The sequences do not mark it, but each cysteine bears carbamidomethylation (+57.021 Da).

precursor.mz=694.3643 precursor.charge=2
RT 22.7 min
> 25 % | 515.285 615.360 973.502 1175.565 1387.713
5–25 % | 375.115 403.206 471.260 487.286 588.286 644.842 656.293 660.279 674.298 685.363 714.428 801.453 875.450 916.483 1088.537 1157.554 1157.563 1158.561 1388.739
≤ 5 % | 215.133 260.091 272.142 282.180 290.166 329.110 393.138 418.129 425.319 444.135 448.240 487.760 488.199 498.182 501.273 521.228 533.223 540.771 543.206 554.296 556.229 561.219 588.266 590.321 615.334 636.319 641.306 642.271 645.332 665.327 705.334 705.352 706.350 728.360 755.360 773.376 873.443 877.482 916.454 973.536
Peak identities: y3 (403.206), y5 (615.360), y6 (714.428), y7 (801.453), y8 (916.483), y9 (973.502), y10 (1088.537), y11 (1175.565), y11++ (588.286), b7 (674.298), b8 (773.376), y11-H2O (1157.554), y11-NH3 (1158.561), y12-NH3++ (636.319), b3-H2O (282.180), b7-H2O (656.293), b8-H2O (755.360), parent-H2O++ (685.363), parent (1387.713), int. SDGD (375.115)
Best match: VISDGDSVVINNR, 99%
Theoretical neutral mass: 1386.7103 Da; Matched intensity: 61%; Bonds covered: 8 of 12; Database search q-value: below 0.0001; Protein: Outer membrane lipoprotein carrier protein LolA (BruAb1_1978, Q57AQ2); Measured neutral mass: 1386.714 Da; Order not shown by the fragments: V1-I2, V9-I10, N11-R13

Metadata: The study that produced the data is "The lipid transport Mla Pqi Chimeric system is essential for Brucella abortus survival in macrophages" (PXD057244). Species: Brucella abortus. Recorded for this sample: material: cell lysate; extract: Strep-tag affinity pull-down of MpcA (MagStrep XT beads). The enzyme used for digestion was trypsin. The measurements were made on timsTOF Pro.